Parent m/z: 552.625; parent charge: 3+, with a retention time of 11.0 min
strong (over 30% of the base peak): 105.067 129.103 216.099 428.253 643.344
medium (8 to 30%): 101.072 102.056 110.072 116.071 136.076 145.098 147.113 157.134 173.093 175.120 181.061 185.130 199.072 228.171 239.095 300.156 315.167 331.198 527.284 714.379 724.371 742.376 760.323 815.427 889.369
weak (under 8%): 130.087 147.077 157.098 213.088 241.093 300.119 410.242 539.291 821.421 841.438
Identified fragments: 147.113 [y1 +K] | 331.198 [y3 +PS] | 428.253 [y4 +P] | 643.344 [y6 +SQ] | 714.379 [y7 +A] | 815.427 [y8 +T] | 216.099 [b2 +SQ] | 315.167 [b3 +V] | 742.376 [b7] | 841.438 [b8 +V] | 129.103 [y1-H2O] | 130.087 [y1-NH3] | 157.098 [y3-H2O^2] | 410.242 [y4-H2O] | 199.072 [b2-NH3] | 724.371 [b7-H2O] | 145.098 [int(TA-CO)] | 173.093 [int(TA)] | 213.088 [int(PD)] | 228.171 [int(VK)] | 300.119 [int(PDS)] | 101.072 [imm(Q)]
Candidates, best first:
1) SQVKPDSVTASQPPSK, 99%
Theoretical neutral mass: 1654.8526 Da
Intensity explained: 69%
Cleavages seen: 9 of 15
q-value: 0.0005
Species: Homo sapiens
Neutral mass: 1654.853 Da
Order not shown by the fragments: S1-Q2, K4-S7, S11-Q12, P14-S15

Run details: Sample: Homo sapiens. Proteolytic enzyme: trypsin. The peptide ions were fragmented by HCD; the mass spectrometer was Orbitrap Fusion Lumos.